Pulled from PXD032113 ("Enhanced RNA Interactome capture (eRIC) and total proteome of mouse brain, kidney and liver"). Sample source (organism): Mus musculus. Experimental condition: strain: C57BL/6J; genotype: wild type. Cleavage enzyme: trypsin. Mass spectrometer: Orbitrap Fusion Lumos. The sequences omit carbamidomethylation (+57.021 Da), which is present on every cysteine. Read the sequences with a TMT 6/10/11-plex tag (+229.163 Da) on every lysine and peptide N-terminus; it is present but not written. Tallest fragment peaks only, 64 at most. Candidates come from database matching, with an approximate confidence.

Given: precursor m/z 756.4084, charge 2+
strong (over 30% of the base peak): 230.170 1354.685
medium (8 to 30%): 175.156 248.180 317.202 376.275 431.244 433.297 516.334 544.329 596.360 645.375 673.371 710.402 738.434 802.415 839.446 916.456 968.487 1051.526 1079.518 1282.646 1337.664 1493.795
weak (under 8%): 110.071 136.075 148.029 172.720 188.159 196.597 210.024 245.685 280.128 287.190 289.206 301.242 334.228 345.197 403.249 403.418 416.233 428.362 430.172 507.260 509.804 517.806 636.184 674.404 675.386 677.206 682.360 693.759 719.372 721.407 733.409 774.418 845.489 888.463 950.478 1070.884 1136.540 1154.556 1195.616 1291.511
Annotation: imm. Y = 136.075; whole tag = 230.170; a1 = 289.206; b1 = 317.202; y1 = 376.275; a2 = 403.249; b2 = 431.244; y2 = 433.297; a3 = 516.334; b3 = 544.329; y3 = 596.360; a4 = 645.375; b4 = 673.371; y4 = 710.402; a5 = 774.418; b5 = 802.415; y5 = 839.446; a6 = 888.463; b6 = 916.456; y6-18 = 950.478; y6 = 968.487; a7 = 1051.526; b7 = 1079.518; b8 = 1136.540; y8 = 1195.616
ID: SNLEENYGK
Reliability: 0.99
Could also be: none in contention
PTMs: only the fixed ones
Molecular formula: C60[13C]8H108N14[15N]2O22
Calculated monoisotopic mass: 1510.8033 Da
Backbone bonds with an ion: 8 of 8
From protein: Interferon-induced very large GTPase 1 (Gvin1, Q80SU7)
Species: Mus musculus
Residues whose order the peaks leave open: none